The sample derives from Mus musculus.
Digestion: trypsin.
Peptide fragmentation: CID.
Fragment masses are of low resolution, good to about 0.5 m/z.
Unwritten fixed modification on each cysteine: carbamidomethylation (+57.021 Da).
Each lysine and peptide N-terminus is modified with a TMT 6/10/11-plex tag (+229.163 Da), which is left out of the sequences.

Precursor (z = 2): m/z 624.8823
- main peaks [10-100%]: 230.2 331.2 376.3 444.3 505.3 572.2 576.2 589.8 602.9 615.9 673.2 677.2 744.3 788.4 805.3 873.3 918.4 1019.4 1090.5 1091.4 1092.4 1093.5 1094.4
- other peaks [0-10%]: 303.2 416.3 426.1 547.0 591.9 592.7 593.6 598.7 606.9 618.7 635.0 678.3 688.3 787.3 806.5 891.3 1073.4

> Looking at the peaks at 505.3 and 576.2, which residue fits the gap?
The gap amounts to 70.9; the matching residue is alanine (A) at residue mass 71.0.

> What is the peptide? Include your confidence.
{"TIQTAEK": "secure, 99%"}

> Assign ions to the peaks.
m/z 376.3: y1
m/z 505.3: y2
m/z 576.2: y3
m/z 677.2: y4
m/z 805.3: y5
m/z 918.4: y6
m/z 331.2: b1
m/z 444.3: b2
m/z 572.2: b3
m/z 673.2: b4
m/z 744.3: b5
m/z 873.3: b6
m/z 787.3: y5-H2O
m/z 426.1: b2-H2O
m/z 303.2: a1
m/z 416.3: a2
m/z 615.9: precursor-H2O^2
m/z 678.3: y4 iso1
m/z 806.5: y5 iso1

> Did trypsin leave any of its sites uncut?
It has none.

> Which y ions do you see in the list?
y1, y2, y3, y4, y5 and y6.

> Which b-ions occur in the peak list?
b1, b2, b3, b4, b5 and b6.